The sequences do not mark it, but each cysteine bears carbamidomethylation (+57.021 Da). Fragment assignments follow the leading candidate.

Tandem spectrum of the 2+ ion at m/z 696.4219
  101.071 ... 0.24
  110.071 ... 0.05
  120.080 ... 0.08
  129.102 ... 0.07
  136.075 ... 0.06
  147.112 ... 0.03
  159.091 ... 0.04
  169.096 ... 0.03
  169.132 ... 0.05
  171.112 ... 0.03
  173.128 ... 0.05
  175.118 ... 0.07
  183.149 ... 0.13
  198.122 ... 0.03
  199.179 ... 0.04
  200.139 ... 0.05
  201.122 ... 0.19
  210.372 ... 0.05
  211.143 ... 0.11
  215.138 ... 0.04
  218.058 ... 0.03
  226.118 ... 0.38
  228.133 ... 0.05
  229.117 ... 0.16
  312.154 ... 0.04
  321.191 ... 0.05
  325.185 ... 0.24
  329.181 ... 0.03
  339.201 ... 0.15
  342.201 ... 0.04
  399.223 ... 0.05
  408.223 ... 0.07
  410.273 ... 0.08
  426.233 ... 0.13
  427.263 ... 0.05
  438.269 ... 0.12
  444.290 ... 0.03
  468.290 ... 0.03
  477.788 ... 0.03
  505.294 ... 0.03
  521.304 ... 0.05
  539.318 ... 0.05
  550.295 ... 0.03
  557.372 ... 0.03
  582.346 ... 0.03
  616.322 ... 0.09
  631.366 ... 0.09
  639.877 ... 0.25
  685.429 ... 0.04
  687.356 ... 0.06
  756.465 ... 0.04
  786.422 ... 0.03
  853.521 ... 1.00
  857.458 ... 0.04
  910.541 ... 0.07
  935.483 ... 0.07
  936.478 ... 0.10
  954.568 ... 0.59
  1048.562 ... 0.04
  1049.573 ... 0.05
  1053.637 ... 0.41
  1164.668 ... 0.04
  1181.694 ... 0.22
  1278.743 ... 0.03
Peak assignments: 175.118 (y1) | 444.290 (y4) | 557.372 (y5) | 685.429 (y6) | 756.465 (y7) | 853.521 (y8) | 427.263 (y8^2) | 954.568 (y9) | 477.788 (y9^2) | 1053.637 (y10) | 1181.694 (y11) | 1278.743 (y12) | 639.877 (y12^2) | 211.143 (b2) | 339.201 (b3) | 438.269 (b4) | 539.318 (b5) | 1164.668 (y11-NH3) | 582.346 (y11-H2O^2) | 631.366 (y12-NH3^2) | 321.191 (b3-H2O) | 521.304 (b5-H2O) | 183.149 (a2) | 410.273 (a4) | 169.096 (internal PA) | 171.112 (internal VA) | 173.128 (internal VT-CO) | 198.122 (internal PQ-CO) | 200.139 (internal QV-CO) | 201.122 (internal VT) | 226.118 (internal PQ) | 228.133 (internal QV) | 325.185 (internal PQV) | 329.181 (internal QVT) | 426.233 (internal PQVT) | 101.071 (immonium Q)
Candidate sequences:
- LPQVTPAQLVVAR, 99%
Modifications: none
Chemical formula: C63H110N18O17
Error: -0.3 ppm
Share of listed intensity explained: 77%
Backbone bonds with an ion: 10 of 12
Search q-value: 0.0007
From protein: Radial spoke head protein 4 homolog A-like (LOC116302714, A0A6P8IN16)
Order not fixed by the main ion series: V10-A12

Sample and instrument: The sample is from Actinia fragacea. Peptides were generated by digestion with trypsin. MS/MS on Q Exactive HF, fragmentation by HCD.